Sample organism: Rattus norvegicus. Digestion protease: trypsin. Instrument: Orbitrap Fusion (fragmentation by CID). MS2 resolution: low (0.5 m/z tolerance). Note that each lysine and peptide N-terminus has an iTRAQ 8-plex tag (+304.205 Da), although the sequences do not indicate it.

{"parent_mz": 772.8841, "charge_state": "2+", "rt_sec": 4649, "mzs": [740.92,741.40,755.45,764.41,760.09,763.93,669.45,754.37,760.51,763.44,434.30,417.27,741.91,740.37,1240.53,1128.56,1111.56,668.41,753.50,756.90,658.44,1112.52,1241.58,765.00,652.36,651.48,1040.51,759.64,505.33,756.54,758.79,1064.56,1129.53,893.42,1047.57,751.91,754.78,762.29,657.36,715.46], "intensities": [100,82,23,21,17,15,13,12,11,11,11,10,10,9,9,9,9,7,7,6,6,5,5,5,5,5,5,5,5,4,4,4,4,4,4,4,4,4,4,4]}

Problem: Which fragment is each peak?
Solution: 417.27 -> y3 +QNR, 893.42 -> y7, 1040.51 -> y8 +F, 1111.56 -> y9 +A, 434.30 -> b1 +E, 505.33 -> b2 +A, 652.36 -> b3 +F, 753.50 -> b4 +T, 1128.56 -> b7 +IM[Oxidation]D, 763.93 -> precursor-H2O++, 1112.52 -> y9 isotope, 1129.53 -> b7 isotope

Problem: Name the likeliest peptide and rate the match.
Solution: EAFTIM[Oxidation]DQNR
How sure: high

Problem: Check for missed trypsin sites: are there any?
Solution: Zero.

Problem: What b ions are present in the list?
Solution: b1, b2, b3, b4 and b7.

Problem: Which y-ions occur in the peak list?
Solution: y3, y7, y8 and y9.

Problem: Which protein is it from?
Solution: Myosin regulatory light chain 2, ventricular/cardiac muscle isoform (Myl2, P08733), residues 31 to 40 (shared; other genes: 3).